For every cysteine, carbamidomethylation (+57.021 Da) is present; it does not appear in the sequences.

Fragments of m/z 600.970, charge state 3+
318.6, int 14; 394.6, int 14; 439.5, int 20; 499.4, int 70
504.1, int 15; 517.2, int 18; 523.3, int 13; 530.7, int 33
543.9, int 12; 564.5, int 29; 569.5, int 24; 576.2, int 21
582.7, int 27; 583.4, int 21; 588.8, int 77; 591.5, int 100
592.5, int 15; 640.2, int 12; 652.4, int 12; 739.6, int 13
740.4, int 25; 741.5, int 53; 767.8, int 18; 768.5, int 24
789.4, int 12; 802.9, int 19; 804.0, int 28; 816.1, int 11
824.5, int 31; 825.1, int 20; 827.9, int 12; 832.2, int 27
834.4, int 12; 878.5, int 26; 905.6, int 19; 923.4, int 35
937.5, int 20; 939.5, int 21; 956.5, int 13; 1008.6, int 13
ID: HGAGAEISTVHPEQYAK(+6) [99%]
Elemental formula: C72[13C]6H119N23O26; Theoretical neutral mass: 1799.8898 Da; Intensity explained: 34%; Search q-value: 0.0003
What each peak is:
318.6, int 14 (n/a); 394.6, int 14 (n/a); 439.5, int 20 (n/a); 499.4, int 70 (n/a)
504.1, int 15 (n/a); 517.2, int 18 (n/a); 523.3, int 13 (b6); 530.7, int 33 (b11^2)
543.9, int 12 (n/a); 564.5, int 29 (n/a); 569.5, int 24 (n/a); 576.2, int 21 (n/a)
582.7, int 27 (n/a); 583.4, int 21 (y10^2); 588.8, int 77 (n/a); 591.5, int 100 (n/a)
592.5, int 15 (n/a); 640.2, int 12 (y11^2); 652.4, int 12 (n/a); 739.6, int 13 (n/a)
740.4, int 25 (y13^2); 741.5, int 53 (y6); 767.8, int 18 (n/a); 768.5, int 24 (y14^2)
789.4, int 12 (b15^2); 802.9, int 19 (n/a); 804.0, int 28 (y15^2); 816.1, int 11 (b16-H2O^2)
824.5, int 31 (b9); 825.1, int 20 (b16^2); 827.9, int 12 (n/a); 832.2, int 27 (n/a)
834.4, int 12 (n/a); 878.5, int 26 (y7); 905.6, int 19 (n/a); 923.4, int 35 (b10)
937.5, int 20 (n/a); 939.5, int 21 (n/a); 956.5, int 13 (n/a); 1008.6, int 13 (n/a)

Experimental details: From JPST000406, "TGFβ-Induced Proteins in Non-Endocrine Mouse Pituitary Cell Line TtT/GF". Source organism: Mus musculus. Experimental condition: strain: TtT/GF; material: cultured cells; silac mix: vehicle (light) and SB431542 TGFβ receptor I inhibitor (heavy); fraction: fraction 11. The proteins were cleaved with trypsin. The peptides were measured on LTQ Orbitrap. Fragment tolerance: 0.5 m/z.